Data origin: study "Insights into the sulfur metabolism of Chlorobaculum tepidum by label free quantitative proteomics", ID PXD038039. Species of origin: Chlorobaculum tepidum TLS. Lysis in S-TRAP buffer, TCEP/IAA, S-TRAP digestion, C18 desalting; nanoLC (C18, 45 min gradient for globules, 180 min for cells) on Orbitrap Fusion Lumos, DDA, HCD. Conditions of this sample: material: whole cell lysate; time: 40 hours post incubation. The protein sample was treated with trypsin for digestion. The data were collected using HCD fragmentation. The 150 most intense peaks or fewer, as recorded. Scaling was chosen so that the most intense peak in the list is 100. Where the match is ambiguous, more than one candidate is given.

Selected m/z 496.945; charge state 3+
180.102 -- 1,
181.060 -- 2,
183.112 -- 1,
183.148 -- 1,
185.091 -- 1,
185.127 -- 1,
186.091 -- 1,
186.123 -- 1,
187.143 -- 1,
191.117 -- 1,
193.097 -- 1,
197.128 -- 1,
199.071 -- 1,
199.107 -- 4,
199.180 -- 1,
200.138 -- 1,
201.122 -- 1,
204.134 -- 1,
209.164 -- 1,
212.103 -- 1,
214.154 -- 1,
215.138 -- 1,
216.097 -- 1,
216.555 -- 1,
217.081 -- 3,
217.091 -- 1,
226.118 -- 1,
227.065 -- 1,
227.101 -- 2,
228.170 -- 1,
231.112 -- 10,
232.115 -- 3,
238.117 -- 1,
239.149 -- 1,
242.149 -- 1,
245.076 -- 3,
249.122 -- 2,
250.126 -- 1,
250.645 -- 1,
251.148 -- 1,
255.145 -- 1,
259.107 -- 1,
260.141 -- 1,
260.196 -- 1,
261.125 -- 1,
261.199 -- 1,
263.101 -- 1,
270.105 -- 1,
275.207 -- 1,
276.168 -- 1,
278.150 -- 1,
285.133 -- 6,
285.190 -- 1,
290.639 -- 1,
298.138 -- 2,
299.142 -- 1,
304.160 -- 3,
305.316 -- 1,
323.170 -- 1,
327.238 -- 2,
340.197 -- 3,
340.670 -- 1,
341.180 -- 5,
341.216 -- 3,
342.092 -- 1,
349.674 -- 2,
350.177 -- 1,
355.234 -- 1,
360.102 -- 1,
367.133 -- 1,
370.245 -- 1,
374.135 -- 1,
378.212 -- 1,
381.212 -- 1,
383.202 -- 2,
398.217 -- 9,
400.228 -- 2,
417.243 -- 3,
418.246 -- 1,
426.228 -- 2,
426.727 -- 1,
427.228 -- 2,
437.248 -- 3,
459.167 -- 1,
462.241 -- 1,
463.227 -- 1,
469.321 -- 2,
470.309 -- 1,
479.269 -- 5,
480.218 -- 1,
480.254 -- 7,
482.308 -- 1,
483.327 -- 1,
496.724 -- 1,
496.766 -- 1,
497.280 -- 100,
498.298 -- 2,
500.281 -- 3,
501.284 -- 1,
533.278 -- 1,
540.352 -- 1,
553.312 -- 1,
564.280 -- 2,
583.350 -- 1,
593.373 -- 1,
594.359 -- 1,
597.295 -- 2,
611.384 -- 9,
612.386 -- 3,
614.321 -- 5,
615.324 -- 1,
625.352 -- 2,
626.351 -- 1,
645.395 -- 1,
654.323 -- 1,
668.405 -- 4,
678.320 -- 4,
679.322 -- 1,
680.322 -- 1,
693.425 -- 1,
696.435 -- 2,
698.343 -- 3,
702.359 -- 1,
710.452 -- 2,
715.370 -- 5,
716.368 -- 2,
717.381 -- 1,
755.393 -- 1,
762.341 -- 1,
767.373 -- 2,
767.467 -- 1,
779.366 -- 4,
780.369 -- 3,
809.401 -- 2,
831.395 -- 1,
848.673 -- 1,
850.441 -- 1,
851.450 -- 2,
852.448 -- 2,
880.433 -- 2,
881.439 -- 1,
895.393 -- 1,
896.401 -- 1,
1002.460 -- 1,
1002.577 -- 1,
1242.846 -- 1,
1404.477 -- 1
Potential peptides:
1) KQLIGAVTNM[Oxidation]IER - high, 99%
Formula: C63H113N19O20S
Calculated monoisotopic mass: 1487.8130 Da
Backbone bonds with an ion: 9 of 12
Protein's organism: Chlorobaculum tepidum
Neutral mass: 1487.813 Da
Interpreted peaks: 304.160 [y2+]; 417.243 [y3+]; 564.280 [y4+]; 678.320 [y5+]; 779.366 [y6+]; 370.245 [b3+]; 483.327 [b4+]; 540.352 [b5+]; 611.384 [b6+]; 710.452 [b7+]; 500.281 [y4-CH4SO+]; 614.321 [y5-CH4SO+]; 715.370 [y6-CH4SO+]; 762.341 [y6-NH3+]; 239.149 [b2-H2O+]; 593.373 [b6-H2O+]; 594.359 [b6-NH3+]; 693.425 [b7-NH3+]; 418.246 [y3+ isotope]; 501.284 [y4-CH4SO+ isotope]; 612.386 [b6+ isotope]; 615.324 [y5-CH4SO+ isotope]; 679.322 [y5+ isotope]; 680.322 [y5+ 2nd isotope]; 716.368 [y6-CH4SO+ isotope]; 780.369 [y6+ isotope]